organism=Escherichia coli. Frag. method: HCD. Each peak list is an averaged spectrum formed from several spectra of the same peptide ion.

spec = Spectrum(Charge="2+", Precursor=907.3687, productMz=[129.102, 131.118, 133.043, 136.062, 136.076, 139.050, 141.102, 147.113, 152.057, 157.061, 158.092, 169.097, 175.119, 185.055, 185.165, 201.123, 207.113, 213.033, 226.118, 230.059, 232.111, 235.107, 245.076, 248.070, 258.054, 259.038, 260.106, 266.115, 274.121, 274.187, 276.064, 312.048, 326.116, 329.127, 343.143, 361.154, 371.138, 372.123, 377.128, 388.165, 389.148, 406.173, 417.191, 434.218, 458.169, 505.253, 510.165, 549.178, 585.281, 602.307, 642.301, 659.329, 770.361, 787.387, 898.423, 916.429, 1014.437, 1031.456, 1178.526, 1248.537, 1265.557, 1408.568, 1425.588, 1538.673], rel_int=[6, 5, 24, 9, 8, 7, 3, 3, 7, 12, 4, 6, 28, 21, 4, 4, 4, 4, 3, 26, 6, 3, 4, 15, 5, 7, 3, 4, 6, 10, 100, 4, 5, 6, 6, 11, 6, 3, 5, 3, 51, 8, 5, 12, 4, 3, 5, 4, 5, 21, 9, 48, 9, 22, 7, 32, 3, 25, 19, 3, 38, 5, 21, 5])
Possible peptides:
* C(cam)DLC(cam)SFDEQGPAC(cam)VR (0.99)
Modified residues: carbamidomethylation on C1, carbamidomethylation on C4 and carbamidomethylation on C13
Formula: C72H112N22O27S3
Calculated mass: 1812.7229 Da
Matched intensity: 78%
Protein's organism: Escherichia coli
Residues whose order the peaks leave open: C1-D2
Peaks accounted for: 133.043 -> a1; 141.102 -> internal PA-28; 158.092 -> y1-17; 169.097 -> internal PA; 175.119 -> y1; 207.113 -> internal SF-28; 226.118 -> internal GPA; 232.111 -> internal C(cam)V-28; 235.107 -> internal SF; 245.076 -> internal DE; 248.070 -> a2; 258.054 -> b2-18; 260.106 -> internal C(cam)V; 274.121 -> internal LC(cam); 274.187 -> y2; 276.064 -> b2; 329.127 -> internal PAC(cam); 361.154 -> a3; 371.138 -> b3-18; 389.148 -> b3; 417.191 -> y3-17; 434.218 -> y3; 505.253 -> y4; 510.165 -> internal C(cam)SFD; 549.178 -> b4; 585.281 -> y5-17; 602.307 -> y5; 642.301 -> y6-17; 659.329 -> y6; 770.361 -> y7-17; 787.387 -> y7; 898.423 -> y8-18; 916.429 -> y8; 1014.437 -> y9-17; 1031.456 -> y9; 1178.526 -> y10; 1248.537 -> y11-17; 1265.557 -> y11; 1408.568 -> y12-17; 1425.588 -> y12; 1538.673 -> y13